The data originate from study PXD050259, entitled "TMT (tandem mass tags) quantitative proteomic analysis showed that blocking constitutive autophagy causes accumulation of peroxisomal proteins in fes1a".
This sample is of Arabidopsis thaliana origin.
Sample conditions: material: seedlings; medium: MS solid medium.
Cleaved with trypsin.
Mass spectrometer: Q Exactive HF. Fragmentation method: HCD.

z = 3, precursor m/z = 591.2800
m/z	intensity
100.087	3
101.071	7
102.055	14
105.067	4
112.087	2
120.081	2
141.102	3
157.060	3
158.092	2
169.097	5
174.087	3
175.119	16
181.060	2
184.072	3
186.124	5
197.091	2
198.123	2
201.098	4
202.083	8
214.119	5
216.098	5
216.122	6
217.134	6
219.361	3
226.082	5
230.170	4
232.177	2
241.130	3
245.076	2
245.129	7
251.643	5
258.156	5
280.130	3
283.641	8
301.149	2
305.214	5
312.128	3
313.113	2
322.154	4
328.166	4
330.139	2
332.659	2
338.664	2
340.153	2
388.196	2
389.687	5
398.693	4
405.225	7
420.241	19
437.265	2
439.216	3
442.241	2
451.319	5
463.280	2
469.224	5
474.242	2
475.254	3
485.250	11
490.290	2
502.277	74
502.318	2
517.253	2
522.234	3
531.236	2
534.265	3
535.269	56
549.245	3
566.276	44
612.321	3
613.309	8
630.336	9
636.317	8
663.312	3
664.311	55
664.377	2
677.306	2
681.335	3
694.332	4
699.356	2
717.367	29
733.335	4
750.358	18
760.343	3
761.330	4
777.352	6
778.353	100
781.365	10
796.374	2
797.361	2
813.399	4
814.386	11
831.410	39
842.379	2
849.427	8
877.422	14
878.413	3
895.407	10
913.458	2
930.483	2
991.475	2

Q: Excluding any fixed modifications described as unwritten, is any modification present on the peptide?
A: Yes, modified as follows: a TMTpro tag on the N-terminus and oxidation on M11.

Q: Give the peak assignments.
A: 175.119 is y1, 322.154 is y2, 469.224 is y3, 566.276 is y4, 283.641 is y4²⁺, 694.332 is y5, 781.365 is y6, 895.407 is y7, 420.241 is b1, 535.269 is b2, 664.311 is b3, 778.353 is b4, 877.422 is b5, 158.092 is y1-NH3, 258.156 is y2-CH4SO, 405.225 is y3-CH4SO, 502.277 is y4-CH4SO, 549.245 is y4-NH3, 251.643 is y4-CH4SO²⁺, 630.336 is y5-CH4SO, 677.306 is y5-NH3, 717.367 is y6-CH4SO, 831.410 is y7-CH4SO, 930.483 is y8-CH4SO, 517.253 is b2-H2O, 760.343 is b4-H2O, 761.330 is b4-NH3, 636.317 is a3, 750.358 is a4, 849.427 is a5, 174.087 is int. NS-CO, 184.072 is int. NS-H2O, 186.124 is int. NV-CO, 202.083 is int. NS, 214.119 is int. NV, 216.098 is int. SQ, 217.134 is int. PF-CO, 245.076 is int. DE, 245.129 is int. PF, 301.149 is int. VNS, 312.128 is int. NSQ-H2O, 330.139 is int. NSQ, 101.071 is imm Q, 102.055 is imm E, 112.087 is imm R-NH3, 120.081 is imm F, 305.214 is tag ion

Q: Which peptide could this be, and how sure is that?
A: {"[TMTpro]-DDENVNSQPFM[Oxidation]R": "99%"}

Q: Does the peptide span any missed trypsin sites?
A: No missed sites.